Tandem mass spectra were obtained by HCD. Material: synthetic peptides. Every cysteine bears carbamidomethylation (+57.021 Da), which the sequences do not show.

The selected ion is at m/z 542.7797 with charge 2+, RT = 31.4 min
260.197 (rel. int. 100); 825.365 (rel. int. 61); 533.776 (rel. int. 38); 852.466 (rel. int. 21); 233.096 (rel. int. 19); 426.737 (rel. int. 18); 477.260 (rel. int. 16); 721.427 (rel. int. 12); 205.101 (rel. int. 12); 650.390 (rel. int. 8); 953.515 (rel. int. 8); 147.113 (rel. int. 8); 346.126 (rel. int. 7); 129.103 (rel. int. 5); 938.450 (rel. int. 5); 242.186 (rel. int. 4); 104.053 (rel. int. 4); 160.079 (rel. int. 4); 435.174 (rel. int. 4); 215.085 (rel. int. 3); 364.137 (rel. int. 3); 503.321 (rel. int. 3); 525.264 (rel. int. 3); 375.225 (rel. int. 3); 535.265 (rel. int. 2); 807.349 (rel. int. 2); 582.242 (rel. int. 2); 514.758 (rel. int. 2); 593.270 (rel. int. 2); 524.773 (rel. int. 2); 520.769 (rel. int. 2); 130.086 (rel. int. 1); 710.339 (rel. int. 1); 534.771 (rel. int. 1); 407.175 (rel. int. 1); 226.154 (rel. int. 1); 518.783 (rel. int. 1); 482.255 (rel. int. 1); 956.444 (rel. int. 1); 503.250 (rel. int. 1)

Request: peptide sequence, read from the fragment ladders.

The precursor has m/z 542.7797 and charge 2+, which gives a neutral mass of 1083.545 Da.

Here is the y series, read from the C-terminus and starting from water plus a proton (19.018):
y1 147.113: +128.095 = K
y2 260.197: +113.084 = L/I
y3 375.225: +115.028 = D
y4 503.321: +128.096 = K
y5 650.390: +147.069 = F
y6 721.427: +71.037 = A
y7 852.466: +131.039 = M
y8 953.515: +101.049 = T
How far from the last y ion to MH+? 131.04 = M

b ladder, read from the N-terminal end, beginning with a proton (1.007):
b2 233.096: +232.089 = perhaps M + T (order unknown)
b3 364.137: +131.041 = M
b4 435.174: +71.037 = A
b5 582.242: +147.068 = F
b6 710.339: +128.097 = K
b7 825.365: +115.026 = D
b8 938.450: +113.085 = L/I
Going from the last b ion to the whole peptide (MH+ minus water): 128.09 = K

Peptide match MTMAFKDLK; calc. mass 1083.546 Da. The mass differences alone cannot distinguish L from I.

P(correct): 99%
Annotation: 104.053 [M immonium]; 129.103 [y1-H2O]; 130.086 [y1-NH3]; 147.113 [y1]; 205.101 [a2]; 215.085 [b2-H2O]; 233.096 [b2]; 242.186 [y2-H2O]; 260.197 [y2]; 346.126 [b3-H2O]; 364.137 [b3]; 375.225 [y3]; 426.737 [y7++]; 435.174 [b4]; 477.260 [y8++]; 503.321 [y4]; 533.776 [parent-H2O++]; 582.242 [b5]; 650.390 [y5]; 710.339 [b6]; 721.427 [y6]; 807.349 [b7-H2O]; 825.365 [b7]; 852.466 [y7]; 938.450 [b8]; 953.515 [y8]